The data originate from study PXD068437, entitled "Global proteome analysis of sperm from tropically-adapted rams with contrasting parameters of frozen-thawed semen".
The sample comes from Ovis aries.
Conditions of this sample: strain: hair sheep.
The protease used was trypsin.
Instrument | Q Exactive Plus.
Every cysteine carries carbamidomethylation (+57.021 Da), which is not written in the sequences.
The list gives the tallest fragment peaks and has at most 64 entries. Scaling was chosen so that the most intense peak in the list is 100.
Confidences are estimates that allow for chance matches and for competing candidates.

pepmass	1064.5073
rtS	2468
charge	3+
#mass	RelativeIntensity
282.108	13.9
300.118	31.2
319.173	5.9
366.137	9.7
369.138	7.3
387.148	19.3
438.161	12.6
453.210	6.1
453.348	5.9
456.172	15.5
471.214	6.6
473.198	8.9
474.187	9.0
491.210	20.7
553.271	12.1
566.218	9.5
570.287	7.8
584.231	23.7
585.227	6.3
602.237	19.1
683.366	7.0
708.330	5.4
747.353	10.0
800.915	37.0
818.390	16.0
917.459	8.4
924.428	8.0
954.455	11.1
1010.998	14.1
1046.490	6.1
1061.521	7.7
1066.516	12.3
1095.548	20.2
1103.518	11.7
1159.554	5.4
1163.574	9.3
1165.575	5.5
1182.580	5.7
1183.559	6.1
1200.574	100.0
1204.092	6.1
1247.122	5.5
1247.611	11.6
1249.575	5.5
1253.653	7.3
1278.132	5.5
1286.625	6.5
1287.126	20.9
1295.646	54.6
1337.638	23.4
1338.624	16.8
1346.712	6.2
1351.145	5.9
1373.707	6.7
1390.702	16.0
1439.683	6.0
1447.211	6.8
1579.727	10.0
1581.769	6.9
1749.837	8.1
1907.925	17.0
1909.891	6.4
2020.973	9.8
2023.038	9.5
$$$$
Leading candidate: SPDSSQPSGGTAVLGTGLNQHPGEVAGHSFGSR (high, 99%)
Modified residues: none
Chemical formula: C133H207N43O49
Theoretical neutral mass: 3190.5028 Da
Matched intensity: 61%
Bonds covered: 18 of 32
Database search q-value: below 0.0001
Organism: Ovis aries
Precursor neutral mass: 3190.500 Da
Order not shown by the fragments: S1-D3, S8-V13, G15-T16, G17-L18, N19-Q20, G27-H28, S29-F30, G31-R33
Peak assignments:
319.173 y3
553.271 y5
747.353 y7
818.390 y8
917.459 y9
1046.490 y10
1103.518 y11
1200.574 y12
1337.638 y13
1579.727 y15
1749.837 y17
1907.925 y19
954.455 y19^2+
2020.973 y20
1010.998 y20^2+
1247.122 y26^2+
1295.646 y27^2+
300.118 b3
387.148 b4
474.187 b5
602.237 b6
1182.580 y12-18
1183.559 y12-17
1286.625 y27-18^2+
1287.126 y27-17^2+
1351.145 y28-17^2+
282.108 b3-18
369.138 b4-18
456.172 b5-18
584.231 b6-18